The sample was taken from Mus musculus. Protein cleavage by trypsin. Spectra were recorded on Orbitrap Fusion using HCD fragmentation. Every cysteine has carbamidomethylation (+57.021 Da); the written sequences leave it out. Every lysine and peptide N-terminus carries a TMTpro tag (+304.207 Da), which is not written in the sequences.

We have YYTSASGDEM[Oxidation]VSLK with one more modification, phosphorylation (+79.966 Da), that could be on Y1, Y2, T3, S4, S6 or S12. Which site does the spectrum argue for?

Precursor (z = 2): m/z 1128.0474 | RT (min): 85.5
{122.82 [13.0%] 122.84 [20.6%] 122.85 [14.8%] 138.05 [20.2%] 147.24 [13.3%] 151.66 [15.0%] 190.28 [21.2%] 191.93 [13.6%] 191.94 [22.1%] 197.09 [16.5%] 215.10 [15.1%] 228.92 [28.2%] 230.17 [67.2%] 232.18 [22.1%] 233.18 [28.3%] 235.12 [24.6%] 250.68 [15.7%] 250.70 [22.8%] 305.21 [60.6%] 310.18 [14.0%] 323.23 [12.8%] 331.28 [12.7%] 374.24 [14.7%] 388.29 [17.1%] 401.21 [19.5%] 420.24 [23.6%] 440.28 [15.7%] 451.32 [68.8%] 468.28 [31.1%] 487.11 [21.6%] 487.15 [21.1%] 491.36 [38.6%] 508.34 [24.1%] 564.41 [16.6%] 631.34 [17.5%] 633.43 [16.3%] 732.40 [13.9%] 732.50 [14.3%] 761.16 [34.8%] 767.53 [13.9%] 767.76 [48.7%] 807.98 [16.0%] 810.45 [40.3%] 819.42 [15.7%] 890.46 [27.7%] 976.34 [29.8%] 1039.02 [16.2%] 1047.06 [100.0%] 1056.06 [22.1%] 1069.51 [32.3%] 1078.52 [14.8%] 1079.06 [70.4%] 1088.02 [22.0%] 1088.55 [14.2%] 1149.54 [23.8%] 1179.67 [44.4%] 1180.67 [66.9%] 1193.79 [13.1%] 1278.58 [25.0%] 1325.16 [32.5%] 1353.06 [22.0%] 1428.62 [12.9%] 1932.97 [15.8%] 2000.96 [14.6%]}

S12 carries the modification: YYTSASGDEM[Oxidation]VS[Phospho]LK. With the modification on S12 there is a fit to b8 at 1149.54 and b9 at 1278.58; with it on S6 there is not. Fits S12, not S4: b5 at 890.46, b8 at 1149.54 and b9 at 1278.58. The signal assigned to b5 at 890.46, b8 at 1149.54 and b9 at 1278.58 is compatible with S12 and not with T3.

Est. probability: 99%
Fragment annotation:
- 305.21: cleaved tag
- 440.28: a1
- 451.32: y1
- 468.28: b1
- 564.41: y2
- 631.34: b2
- 633.43: y3-H3PO4
- 732.40: b3
- 732.50: y4-H3PO4
- 819.42: b4
- 890.46: b5
- 1079.06: precursor-H3PO4 2+
- 1088.55: y6-H2O
- 1149.54: b8
- 1278.58: b9